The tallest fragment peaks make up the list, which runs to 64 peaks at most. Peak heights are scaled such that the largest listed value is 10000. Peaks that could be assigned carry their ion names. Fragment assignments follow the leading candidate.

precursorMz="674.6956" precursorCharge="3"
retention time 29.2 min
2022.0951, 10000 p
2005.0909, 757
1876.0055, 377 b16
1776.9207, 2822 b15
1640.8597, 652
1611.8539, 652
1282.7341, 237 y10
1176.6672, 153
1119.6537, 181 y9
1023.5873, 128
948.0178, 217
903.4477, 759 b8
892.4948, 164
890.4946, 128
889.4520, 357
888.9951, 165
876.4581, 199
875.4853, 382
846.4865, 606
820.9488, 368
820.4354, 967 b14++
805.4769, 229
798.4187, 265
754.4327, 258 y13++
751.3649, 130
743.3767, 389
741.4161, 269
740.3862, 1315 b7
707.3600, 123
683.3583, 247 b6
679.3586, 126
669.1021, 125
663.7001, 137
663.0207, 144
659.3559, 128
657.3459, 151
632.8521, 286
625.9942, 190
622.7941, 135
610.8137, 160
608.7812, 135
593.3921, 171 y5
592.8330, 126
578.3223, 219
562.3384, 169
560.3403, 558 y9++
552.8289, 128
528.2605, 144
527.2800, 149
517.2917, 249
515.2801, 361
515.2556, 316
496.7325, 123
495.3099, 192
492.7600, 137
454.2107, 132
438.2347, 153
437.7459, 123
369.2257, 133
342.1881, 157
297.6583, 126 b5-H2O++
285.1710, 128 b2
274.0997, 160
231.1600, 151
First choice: (cam)-RAETPAGYPC(cam)IRPIHVK (prob. 35%)

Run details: The biological source of the sample is Arabidopsis thaliana. Proteolytic enzyme: trypsin. Instrument and fragmentation method: timsTOF Pro, CID.